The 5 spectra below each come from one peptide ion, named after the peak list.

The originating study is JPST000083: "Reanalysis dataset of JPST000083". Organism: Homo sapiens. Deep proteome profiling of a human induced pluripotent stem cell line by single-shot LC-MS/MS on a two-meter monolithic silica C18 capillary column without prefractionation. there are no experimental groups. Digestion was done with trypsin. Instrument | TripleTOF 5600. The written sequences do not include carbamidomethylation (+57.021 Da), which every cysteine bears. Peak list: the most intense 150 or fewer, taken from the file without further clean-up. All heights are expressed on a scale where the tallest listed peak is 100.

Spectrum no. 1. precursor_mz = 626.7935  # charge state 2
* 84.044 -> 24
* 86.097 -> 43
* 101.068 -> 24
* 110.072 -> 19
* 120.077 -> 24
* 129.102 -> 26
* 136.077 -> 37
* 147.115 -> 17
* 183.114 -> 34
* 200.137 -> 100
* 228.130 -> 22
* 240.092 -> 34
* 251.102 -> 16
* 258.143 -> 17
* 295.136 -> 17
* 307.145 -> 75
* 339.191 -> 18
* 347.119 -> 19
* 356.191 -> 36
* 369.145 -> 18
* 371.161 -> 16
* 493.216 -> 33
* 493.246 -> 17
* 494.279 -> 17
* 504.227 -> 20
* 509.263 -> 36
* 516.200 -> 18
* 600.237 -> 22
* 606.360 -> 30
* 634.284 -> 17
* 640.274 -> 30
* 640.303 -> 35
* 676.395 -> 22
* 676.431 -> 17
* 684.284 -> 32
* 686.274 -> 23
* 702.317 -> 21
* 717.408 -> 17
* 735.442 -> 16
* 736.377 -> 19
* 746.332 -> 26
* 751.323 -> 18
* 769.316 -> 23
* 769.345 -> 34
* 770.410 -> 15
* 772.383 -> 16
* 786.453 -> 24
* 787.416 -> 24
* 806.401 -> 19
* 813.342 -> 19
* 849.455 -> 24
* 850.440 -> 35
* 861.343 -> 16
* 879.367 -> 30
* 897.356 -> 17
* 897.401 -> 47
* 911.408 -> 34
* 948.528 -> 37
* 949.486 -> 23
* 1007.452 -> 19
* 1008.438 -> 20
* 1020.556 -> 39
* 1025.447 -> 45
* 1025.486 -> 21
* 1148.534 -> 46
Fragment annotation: 147.115 is y1 +K, 307.145 is y2 +C, 493.216 is y3 +W, 640.303 is y4 +F, 769.345 is y5 +E, 897.401 is y6 +Q, 1025.447 is y7 +Q, 228.130 is b2 +NL, 356.191 is b3 +Q, 129.102 is y1-H2O, 751.323 is y5-H2O, 879.367 is y6-H2O, 1007.452 is y7-H2O, 1008.438 is y7-NH3, 504.227 is y7-H2O++, 200.137 is a2, 84.044 is imm(E-H2O), 86.097 is imm(L/I)
Ranked matches:
1. NLQQEFWCK | very strong
Measured neutral mass: 1251.572 Da

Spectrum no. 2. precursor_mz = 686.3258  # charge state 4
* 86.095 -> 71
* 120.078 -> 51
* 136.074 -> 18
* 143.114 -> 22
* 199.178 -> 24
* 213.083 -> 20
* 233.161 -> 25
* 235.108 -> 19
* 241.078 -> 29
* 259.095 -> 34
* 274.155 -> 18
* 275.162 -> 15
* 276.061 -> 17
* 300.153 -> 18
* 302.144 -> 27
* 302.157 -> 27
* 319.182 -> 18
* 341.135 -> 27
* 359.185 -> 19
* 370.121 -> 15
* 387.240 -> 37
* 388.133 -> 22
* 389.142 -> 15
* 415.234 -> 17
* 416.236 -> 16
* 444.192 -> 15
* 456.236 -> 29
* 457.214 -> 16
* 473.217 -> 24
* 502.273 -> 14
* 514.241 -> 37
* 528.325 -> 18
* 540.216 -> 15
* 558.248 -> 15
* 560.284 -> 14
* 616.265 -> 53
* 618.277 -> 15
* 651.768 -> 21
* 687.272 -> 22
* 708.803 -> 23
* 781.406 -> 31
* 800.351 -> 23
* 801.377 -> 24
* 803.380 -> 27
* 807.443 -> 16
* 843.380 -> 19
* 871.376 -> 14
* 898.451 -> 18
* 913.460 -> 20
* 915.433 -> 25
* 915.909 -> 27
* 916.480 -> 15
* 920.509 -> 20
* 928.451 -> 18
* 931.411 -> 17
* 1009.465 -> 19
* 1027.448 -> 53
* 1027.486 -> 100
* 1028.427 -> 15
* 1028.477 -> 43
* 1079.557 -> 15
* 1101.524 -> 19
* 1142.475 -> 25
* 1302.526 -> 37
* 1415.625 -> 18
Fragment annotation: 456.236 is y4, 616.265 is y5 +C, 843.380 is y7 +NL, 1027.486 is y9 +PS, 514.241 is y9++, 1302.526 is y11 +CD, 651.768 is y11++, 1415.625 is y12 +L, 915.433 is y16++, 300.153 is b3 +GIE, 558.248 is b5 +EE, 913.460 is b8 +EIL, 302.144 is y3-NH3, 1009.465 is y9-H2O, 415.234 is internal LPGF, 528.325 is internal PGFIL, 86.095 is imm(L/I), 120.078 is imm(F)
Ranked matches:
1. GIEEEEILPGFILCDPSNLCHSGR | strong
Measured neutral mass: 2741.274 Da

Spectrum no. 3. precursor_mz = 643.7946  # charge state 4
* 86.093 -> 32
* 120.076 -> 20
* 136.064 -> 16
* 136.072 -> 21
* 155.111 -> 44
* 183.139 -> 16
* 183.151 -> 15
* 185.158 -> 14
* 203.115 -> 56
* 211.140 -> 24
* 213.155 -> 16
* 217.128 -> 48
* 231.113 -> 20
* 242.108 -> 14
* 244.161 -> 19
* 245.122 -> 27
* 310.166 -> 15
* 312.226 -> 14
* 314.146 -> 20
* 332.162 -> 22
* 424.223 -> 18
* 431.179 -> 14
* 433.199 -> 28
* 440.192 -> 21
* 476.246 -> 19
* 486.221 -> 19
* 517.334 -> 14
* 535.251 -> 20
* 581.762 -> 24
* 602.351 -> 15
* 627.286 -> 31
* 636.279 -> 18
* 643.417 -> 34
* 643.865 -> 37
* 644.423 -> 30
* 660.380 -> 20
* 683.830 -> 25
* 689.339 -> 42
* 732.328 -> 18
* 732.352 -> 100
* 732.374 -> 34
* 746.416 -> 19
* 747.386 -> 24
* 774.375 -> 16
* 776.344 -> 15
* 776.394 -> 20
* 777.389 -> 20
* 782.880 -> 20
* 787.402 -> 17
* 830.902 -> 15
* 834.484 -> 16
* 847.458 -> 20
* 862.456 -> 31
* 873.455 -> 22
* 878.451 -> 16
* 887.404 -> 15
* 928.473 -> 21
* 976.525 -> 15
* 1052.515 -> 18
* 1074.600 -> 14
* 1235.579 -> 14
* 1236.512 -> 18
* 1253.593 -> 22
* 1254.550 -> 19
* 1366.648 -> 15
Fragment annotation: 424.223 is y3 +NYK, 689.339 is y5 +HQ, 627.286 is y10++, 1366.648 is y11 +L, 683.830 is y11++, 732.352 is y12++ +P, 782.880 is y13++ +T, 535.251 is y4-NH3, 887.404 is y7-H2O, 774.375 is y13-NH3++, 830.902 is y14-H2O++, 310.166 is b3-H2O, 332.162 is internal PFS
Ranked matches:
1. VMPFSTACNTPLSNFESHQNYK | strong
Measured neutral mass: 2571.149 Da

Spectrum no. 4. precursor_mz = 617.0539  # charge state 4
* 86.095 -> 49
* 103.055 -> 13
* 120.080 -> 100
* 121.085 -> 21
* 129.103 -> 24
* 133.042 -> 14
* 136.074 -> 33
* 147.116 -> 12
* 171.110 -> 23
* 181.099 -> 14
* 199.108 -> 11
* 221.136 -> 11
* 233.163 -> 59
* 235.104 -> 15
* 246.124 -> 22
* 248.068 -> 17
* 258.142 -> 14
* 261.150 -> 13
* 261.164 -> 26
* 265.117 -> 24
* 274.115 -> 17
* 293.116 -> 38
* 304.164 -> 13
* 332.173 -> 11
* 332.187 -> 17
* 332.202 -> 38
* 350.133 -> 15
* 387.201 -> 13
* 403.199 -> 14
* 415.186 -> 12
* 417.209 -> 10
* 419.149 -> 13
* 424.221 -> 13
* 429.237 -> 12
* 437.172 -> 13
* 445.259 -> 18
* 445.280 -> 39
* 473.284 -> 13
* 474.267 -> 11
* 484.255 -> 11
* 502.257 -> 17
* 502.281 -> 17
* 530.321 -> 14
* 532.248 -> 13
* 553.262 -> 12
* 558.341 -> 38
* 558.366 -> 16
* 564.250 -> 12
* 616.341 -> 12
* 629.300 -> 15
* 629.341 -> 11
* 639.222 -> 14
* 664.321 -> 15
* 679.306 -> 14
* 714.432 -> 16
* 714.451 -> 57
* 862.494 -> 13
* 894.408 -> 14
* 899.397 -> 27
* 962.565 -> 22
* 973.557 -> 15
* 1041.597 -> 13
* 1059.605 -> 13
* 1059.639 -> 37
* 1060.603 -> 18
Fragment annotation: 332.187 is y3 +GQK, 445.280 is y4 +I, 558.366 is y5 +I, 714.451 is y7 +GV, 962.565 is y9 +TF, 1059.605 is y10 +P, 530.321 is y10++, 261.164 is b2 +FI, 424.221 is b3 +Y, 553.262 is b4 +E, 129.103 is y1-H2O, 258.142 is y2-NH3, 1041.597 is y10-H2O, 679.306 is b6-H2O, 233.163 is a2, 304.164 is internal FGV, 350.133 is internal YEG, 403.199 is internal PTFG, 86.095 is imm(L/I), 120.080 is imm(F), 133.042 is imm(C(cam)), 136.074 is imm(Y), 121.085 is imm(F) isotope
Ranked matches:
1. FIYEGSSDFSCLPTFGVIIGQK | strong
Measured neutral mass: 2464.186 Da

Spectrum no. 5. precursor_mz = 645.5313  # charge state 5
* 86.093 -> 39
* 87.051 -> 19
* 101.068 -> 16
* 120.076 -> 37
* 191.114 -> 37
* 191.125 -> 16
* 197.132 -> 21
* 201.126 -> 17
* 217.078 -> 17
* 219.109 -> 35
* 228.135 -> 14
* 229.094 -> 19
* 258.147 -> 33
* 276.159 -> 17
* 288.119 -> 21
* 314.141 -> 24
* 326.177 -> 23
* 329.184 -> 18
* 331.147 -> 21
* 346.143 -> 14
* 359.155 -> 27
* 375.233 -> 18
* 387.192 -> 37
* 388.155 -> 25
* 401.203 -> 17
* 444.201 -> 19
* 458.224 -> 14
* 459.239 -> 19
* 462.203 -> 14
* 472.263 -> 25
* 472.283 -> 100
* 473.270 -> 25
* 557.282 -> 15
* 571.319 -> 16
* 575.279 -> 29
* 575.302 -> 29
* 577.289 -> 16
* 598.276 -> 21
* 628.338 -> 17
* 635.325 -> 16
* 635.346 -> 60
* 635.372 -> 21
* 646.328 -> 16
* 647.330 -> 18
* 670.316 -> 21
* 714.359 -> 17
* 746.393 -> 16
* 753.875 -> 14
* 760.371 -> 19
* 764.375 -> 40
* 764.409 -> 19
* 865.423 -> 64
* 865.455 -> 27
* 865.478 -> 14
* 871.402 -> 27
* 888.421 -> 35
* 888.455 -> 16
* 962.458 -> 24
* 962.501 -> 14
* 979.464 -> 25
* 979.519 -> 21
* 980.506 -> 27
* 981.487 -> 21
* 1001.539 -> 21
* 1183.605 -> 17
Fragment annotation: 276.159 is y2 +EK, 472.283 is y4 +PV, 635.346 is y5 +Y, 764.375 is y6 +E, 865.423 is y7 +T, 979.464 is y8 +N, 219.109 is b2 +AF, 462.203 is b5 +AGD, 575.279 is b6 +I, 760.371 is b8 +AN, 888.421 is b9 +Q, 258.147 is y2-H2O, 962.458 is y8-NH3, 753.875 is y14-H2O++, 557.282 is b6-H2O, 871.402 is b9-NH3, 228.135 is internal LGG, 229.094 is internal GGN, 288.119 is internal ATD, 359.155 is internal ATDA, 401.203 is internal LATD, 86.093 is imm(L/I)
Ranked matches:
1. AFAGDIANQLATDAVQILGGNGFNTEYPVEK | strong
Measured neutral mass: 3222.620 Da